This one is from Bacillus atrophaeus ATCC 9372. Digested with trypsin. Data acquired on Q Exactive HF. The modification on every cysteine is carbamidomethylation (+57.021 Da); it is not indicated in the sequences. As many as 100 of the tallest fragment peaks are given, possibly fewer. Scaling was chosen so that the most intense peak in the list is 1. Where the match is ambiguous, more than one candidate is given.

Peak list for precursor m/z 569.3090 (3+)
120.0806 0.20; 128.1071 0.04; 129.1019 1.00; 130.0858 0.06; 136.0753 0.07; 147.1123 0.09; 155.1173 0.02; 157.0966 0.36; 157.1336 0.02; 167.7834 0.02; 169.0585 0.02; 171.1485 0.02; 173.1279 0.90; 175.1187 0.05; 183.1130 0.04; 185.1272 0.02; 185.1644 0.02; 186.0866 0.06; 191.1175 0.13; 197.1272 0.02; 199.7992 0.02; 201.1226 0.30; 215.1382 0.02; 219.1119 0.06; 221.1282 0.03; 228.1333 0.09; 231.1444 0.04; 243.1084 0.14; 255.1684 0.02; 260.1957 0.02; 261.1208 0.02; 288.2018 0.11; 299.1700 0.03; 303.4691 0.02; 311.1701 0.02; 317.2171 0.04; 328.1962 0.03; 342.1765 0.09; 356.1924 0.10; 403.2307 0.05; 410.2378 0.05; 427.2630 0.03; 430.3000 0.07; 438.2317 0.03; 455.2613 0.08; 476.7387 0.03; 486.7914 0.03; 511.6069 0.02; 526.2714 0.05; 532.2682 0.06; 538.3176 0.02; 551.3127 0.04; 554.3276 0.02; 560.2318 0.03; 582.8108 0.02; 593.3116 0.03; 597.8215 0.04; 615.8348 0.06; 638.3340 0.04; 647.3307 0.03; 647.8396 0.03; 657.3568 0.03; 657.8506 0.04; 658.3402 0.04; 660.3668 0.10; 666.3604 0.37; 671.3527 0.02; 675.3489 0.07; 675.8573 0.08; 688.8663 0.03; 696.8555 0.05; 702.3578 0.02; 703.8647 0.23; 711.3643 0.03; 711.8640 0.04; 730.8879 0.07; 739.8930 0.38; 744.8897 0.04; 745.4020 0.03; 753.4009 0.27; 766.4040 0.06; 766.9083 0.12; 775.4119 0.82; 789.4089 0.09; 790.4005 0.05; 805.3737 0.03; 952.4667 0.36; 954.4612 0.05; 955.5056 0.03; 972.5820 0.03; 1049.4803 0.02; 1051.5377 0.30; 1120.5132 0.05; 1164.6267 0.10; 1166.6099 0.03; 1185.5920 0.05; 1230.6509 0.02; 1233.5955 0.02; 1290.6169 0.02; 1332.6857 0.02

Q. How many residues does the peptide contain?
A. A total of 15 residues.

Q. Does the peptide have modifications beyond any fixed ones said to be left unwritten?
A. Negative.

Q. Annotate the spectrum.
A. 173.1279 = a2; 666.3604 = y11-H2O(2+); 952.4667 = y7; 201.1226 = b2; 1051.5377 = y8; 753.4009 = y13(2+); 703.8647 = y12(2+); 243.1084 = internal GGQ; 288.2018 = y2; 1164.6267 = y9; 660.3668 = y5; 356.1924 = internal GGQI; 789.4089 = y6; 342.1765 = internal VGGQ; 136.0753 = Y immonium; 675.3489 = y11(2+); 532.2682 = y4; 526.2714 = y8(2+); 403.2307 = y3; 183.1130 = b2-H2O; 638.3340 = y10-NH3(2+); 744.8897 = y13-NH3(2+); 476.7387 = y7(2+); 299.1700 = internal GQI; 582.8108 = y9(2+); 1332.6857 = y11-NH3

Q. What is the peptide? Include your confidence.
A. TVVGGQIVYEKEDRL
Posterior probability: 99%
Likely interfering peptide: GVAFTEEERKELGLK, 3+, precursor 569.31. Ions: 147.1123 = y1; 157.0966 = b2; 228.1333 = b3; 260.1957 = y2; 317.2171 = y3; 430.3000 = y4; 972.5820 = y8